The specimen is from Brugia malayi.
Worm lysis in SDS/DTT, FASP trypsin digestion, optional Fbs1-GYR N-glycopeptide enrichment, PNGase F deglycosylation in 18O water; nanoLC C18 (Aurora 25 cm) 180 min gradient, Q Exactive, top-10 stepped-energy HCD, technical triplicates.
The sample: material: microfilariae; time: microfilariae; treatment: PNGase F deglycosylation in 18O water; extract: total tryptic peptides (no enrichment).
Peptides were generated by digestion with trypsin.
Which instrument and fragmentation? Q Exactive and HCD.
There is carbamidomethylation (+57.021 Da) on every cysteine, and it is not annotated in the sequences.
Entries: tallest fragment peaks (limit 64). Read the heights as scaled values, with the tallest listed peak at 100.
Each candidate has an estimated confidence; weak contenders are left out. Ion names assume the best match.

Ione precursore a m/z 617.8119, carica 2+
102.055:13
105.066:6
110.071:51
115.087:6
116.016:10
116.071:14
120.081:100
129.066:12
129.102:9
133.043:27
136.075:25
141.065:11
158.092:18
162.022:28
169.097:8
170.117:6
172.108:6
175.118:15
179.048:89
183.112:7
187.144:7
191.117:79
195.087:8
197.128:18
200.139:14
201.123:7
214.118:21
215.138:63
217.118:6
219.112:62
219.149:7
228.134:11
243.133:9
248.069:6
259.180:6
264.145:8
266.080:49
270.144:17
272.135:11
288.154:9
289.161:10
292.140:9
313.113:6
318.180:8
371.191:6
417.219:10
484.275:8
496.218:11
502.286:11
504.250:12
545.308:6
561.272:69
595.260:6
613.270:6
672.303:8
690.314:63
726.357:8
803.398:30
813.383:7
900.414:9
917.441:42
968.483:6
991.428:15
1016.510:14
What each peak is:
  175.118 y1
  289.161 y3
  417.219 y5
  504.250 y6
  561.272 y7
  690.314 y8
  803.398 y9
  917.441 y10
  1016.510 y11
  219.112 b2
  318.180 b3
  545.308 b5
  158.092 y1-NH3
  272.135 y3-NH3
  672.303 y8-H2O
  900.414 y10-NH3
  191.117 a2
  129.066 internal GA
  200.139 internal NL-CO
  214.118 internal VN
  215.138 internal LE-CO
  228.134 internal NL
  243.133 internal LE
  102.055 imm(E)
  120.081 imm(F)
Top hit: AFVNLEGSGAGGR [99%]
Modified residues: none; Share of listed intensity explained: 56%; Bond coverage: 9 of 12